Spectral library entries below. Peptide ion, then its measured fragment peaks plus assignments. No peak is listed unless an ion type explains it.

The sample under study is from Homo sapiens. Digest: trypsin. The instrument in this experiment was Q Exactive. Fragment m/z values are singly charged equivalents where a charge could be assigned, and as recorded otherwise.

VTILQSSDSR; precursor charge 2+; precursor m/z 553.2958
101.071=26 = imm(Q)
158.092=14 = y1-NH3
173.129=41 = a2
175.119=100 = y1
183.113=12 = b2-H2O
201.124=56 = b2
262.152=49 = y2
296.197=24 = b3-H2O
551.240=14 = y5
679.296=20 = y6
792.385=30 = y7
887.456=42 = y8-H2O
How sure: almost certain, 99%

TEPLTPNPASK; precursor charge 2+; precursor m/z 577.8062
102.056=12 = imm(E)
129.103=100 = y1-H2O
130.087=38 = y1-NH3
147.113=47 = y1
203.103=47 = a2
231.098=22 = b2
234.146=8 = y2
312.191=14 = internal-PLT
380.192=7 = internal-PNPA
402.235=25 = y4
453.756=15 = y9-H2O++
613.332=43 = y6
696.369=9 = y7-H2O
714.378=50 = y7
827.467=10 = y8
924.518=23 = y9
How sure: almost certain, 99%

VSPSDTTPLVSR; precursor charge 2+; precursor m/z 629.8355
112.087=7 = imm(R-NH3)
158.092=7 = y1-NH3
159.113=15 = a2
169.098=7 = b2-H2O
175.120=54 = y1
187.108=14 = b2
262.152=10 = y2
282.110=10 = internal-PSD-H2O
300.120=21 = internal-PSD
353.183=14 = b4-H2O
401.169=6 = internal-PSDT
553.346=100 = y5-H2O
571.362=65 = y5
672.406=19 = y6
773.451=33 = y7
888.479=37 = y8
957.500=9 = y9-H2O
975.511=52 = y9
1054.554=7 = y10-H2O
1072.564=40 = y10
1159.601=88 = y11
How sure: almost certain, 99%

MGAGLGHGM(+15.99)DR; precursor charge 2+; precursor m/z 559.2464
101.072=10 = internal-GA-CO
104.053=40 = imm(M)
110.072=39 = imm(H)
112.088=7 = imm(R-NH3)
129.066=6 = internal-GA
161.075=7 = a2
175.120=60 = y1
186.088=11 = internal-GAG
189.070=38 = b2
195.089=7 = internal-GH
260.107=18 = b3
299.172=11 = internal-GAGL
316.130=31 = y5++
402.219=19 = a5
429.699=14 = y8++
430.205=36 = b5
465.214=10 = y9++
493.727=17 = y10++
494.201=28 = y4
567.264=35 = y5-CH4SO
596.299=7 = a7
624.287=100 = b7
631.261=18 = y5
688.283=69 = y6
737.370=18 = y7-CH4SO
794.393=48 = y8-CH4SO
801.368=13 = y7
858.389=13 = y8
865.429=27 = y9-CH4SO
922.450=42 = y10-CH4SO
986.446=6 = y10
How sure: almost certain, 99%

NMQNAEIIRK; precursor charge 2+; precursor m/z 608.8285
101.072=72 = imm(Q)
102.055=14 = imm(E)
104.053=37 = imm(M)
129.103=100 = y1-H2O
130.086=16 = y1-NH3
147.113=24 = y1
218.096=69 = a2
229.065=15 = b2-NH3
246.091=26 = b2
303.214=27 = y2
374.150=21 = b3
416.299=18 = y3
477.280=16 = y8-H2O++
529.383=30 = y4
658.425=30 = y5
826.476=22 = y7-NH3
843.503=96 = y7
954.541=64 = y8-NH3
971.564=68 = y8
How sure: almost certain, 99%

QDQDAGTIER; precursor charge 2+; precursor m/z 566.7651
101.071=44 = a1
102.056=28 = imm(E)
112.087=10 = imm(R-NH3)
129.066=16 = internal-AG
158.093=10 = y1-NH3
159.076=11 = internal-GT
175.120=95 = y1
187.071=8 = internal-DA
216.098=9 = a2
226.083=42 = b2-H2O
227.067=43 = b2-NH3
244.093=32 = b2
287.137=8 = y2-NH3
304.162=27 = y2
354.141=13 = b3-H2O
355.125=33 = b3-NH3
417.245=22 = y3
469.167=17 = b4-H2O
470.152=29 = b4-NH3
518.294=18 = y4
557.310=11 = y5-H2O
575.316=90 = y5
646.353=100 = y6
761.379=59 = y7
871.427=16 = y8-H2O
872.410=17 = y8-NH3
889.436=34 = y8
1004.473=11 = y9
How sure: almost certain, 99%